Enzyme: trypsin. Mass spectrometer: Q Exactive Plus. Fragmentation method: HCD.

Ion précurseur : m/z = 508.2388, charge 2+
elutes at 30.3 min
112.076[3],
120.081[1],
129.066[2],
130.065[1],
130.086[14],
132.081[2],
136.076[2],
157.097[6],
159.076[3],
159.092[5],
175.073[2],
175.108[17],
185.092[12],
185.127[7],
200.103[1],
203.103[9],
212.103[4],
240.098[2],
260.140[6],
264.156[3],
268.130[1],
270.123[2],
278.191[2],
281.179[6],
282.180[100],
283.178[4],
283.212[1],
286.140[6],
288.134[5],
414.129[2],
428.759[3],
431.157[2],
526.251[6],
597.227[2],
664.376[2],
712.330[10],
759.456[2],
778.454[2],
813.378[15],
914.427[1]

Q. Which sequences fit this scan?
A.
#1 TTTWEDPR(+10) | 0.99

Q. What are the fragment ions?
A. 185.13: y1; 282.18: y2; 526.25: y4; 712.33: y5; 813.38: y6; 914.43: y7; 203.10: b2; 185.09: b2-H2O; 286.14: b3-H2O; 175.11: a2; 260.14: internal-TW-CO; 270.12: internal-TW-H2O; 288.13: internal-TW; 431.16: internal-WED; 159.09: immonium W

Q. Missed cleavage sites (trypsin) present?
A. Zero missed sites.

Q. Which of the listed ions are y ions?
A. y1, y2, y4, y5, y6 and y7.

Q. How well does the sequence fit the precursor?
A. Calc. m/z 508.2396, error -1.5 ppm.